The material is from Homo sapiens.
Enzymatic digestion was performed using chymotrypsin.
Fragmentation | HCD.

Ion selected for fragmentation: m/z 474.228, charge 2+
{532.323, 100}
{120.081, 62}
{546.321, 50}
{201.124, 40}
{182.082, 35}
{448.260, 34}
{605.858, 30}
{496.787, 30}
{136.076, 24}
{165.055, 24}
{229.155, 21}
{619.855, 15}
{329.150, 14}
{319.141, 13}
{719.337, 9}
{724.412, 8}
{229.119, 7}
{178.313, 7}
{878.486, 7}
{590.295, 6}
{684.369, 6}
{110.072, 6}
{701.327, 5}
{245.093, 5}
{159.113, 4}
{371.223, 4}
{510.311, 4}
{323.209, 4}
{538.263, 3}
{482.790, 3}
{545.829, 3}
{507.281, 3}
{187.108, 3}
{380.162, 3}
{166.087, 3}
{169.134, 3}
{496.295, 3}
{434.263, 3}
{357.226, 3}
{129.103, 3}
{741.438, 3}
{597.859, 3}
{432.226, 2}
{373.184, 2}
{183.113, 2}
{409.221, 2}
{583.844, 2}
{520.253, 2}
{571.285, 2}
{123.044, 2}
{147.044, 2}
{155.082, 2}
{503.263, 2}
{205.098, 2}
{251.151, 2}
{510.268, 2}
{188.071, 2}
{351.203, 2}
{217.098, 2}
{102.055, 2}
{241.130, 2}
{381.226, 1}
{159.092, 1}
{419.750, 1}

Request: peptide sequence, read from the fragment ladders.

Precursor m/z 474.228, charge 2+, neutral mass 946.441 Da.

y-ion series, C-terminus onward, starting at 19.018 (water plus a proton):
y1 182.082: +163.064 = Y
y2 319.141: +137.059 = H
y3 432.226: +113.085 = L/I
y4 503.263: +71.037 = A
y5 590.295: +87.032 = S
y6 719.337: +129.042 = E
From the final y ion to the full peptide (MH+): 228.11 = a gap that fits D + L/I, or E + V, or M + P (order open)

These singly charged ions give only part of the sequence: [gap 228.11]ESALHY. L stands for leucine or isoleucine, which have the same mass.

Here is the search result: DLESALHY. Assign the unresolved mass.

- DL: calculated 228.111, observed 228.11
Total: 946.440 Da calculated, 946.441 Da from the precursor.

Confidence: almost certain
Identified fragments: 102.055 imm E | 110.072 imm H | 136.076 imm Y | 182.082 y1+ | 201.124 a2+ | 229.119 b2+ | 319.141 y2+ | 409.221 internal SALH | 432.226 y3+ | 503.263 y4+ | 590.295 y5+ | 701.327 y6-H2O+ | 719.337 y6+